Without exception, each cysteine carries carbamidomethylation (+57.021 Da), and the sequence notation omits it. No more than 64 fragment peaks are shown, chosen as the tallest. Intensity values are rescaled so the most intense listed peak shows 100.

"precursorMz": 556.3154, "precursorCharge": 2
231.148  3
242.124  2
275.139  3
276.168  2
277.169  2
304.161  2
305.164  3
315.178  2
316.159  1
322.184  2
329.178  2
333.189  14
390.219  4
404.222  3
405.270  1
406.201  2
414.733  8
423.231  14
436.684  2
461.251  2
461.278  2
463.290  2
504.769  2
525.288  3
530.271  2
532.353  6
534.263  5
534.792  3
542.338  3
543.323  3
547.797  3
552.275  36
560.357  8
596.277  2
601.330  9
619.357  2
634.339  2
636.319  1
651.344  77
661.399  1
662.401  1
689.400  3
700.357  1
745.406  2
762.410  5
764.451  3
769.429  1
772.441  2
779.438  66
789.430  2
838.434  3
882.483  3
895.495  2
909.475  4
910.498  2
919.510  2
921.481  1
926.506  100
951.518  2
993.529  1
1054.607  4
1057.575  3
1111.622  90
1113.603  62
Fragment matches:
322.184: y2
423.231: y3
552.275: y4
651.344: y5
779.438: y6
390.219: y6^2+
926.506: y7
1054.607: y8
333.189: b3
461.278: b4
231.148: b4^2+
560.357: b5
689.400: b6
305.164: y2-17
406.201: y3-17
534.263: y4-18
762.410: y6-17
909.475: y7-17
315.178: b3-18
542.338: b5-18
543.323: b5-17
772.441: b7-18
919.510: b8-18
661.399: a6
547.797: precursor-17^2+
1111.622: precursor
276.168: internal KF
Proposed peptide: GKFKVETFR
Confidence: confident
Modifications: none; Theoretical neutral mass: 1110.6186 Da; Cleavages seen: 7 of 8; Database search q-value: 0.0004; Precursor neutral mass: 1110.616 Da; Residues whose order the peaks leave open: F8-R9

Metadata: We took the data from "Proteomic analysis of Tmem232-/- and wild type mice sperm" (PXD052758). The sample originates from Mus musculus. The protease here was trypsin. Instrument for these spectra: timsTOF Pro. Charge deconvolution was applied to those fragments whose charge was readable.